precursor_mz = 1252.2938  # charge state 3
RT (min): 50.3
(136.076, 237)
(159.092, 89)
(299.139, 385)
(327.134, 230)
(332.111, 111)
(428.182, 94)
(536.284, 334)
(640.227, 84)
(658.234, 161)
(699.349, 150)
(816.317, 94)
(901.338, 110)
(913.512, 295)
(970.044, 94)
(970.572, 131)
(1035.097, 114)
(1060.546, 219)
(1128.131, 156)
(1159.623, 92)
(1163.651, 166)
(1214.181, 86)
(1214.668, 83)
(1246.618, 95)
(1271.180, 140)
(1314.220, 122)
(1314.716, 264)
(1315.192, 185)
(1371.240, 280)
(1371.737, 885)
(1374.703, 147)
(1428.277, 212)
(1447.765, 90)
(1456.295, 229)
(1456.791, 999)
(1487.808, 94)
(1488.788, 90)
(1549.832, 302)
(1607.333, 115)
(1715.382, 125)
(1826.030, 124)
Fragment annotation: y24^2+i = 1371.737, a2 = 299.139, y4 = 536.284, y15^2 = 913.512, y24^2 = 1371.240, y23^2+i = 1314.716, imm Y = 136.076, b2 = 327.134, y26^2 = 1456.295, y8 = 1060.546, b5 = 658.234, y5 = 699.349, y11 = 1374.703, y15 = 1826.030, y23^2 = 1314.220, int. TDD = 332.111, b7 = 901.338, prec-NH3^3 = 1246.618, y12 = 1487.808, b3 = 428.182, y16^2 = 970.044, y9 = 1159.623, y26-NH3^2 = 1447.765, imm W = 159.092, b5-H2O = 640.227
Leading candidate: YYTDDWGINSNTASVELPIKLNTVFTLYPTYR (highly likely)
Mods: none
Elemental formula: C174H256N40O53
Calculated monoisotopic mass: 3753.8566 Da
Intensity explained: 63%
Observed mass: 3753.860 Da

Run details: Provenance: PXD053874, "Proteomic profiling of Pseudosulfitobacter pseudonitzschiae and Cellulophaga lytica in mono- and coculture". Organisms in this study: Cellulophaga lytica and Pseudosulfitobacter pseudonitzschiae. Recorded for this sample: material: cells from agar colonies; medium: RMAR agar (1.2% agar). Cleavage enzyme: trypsin. Recorded with HCD fragmentation (instrument: Orbitrap Exploris 480).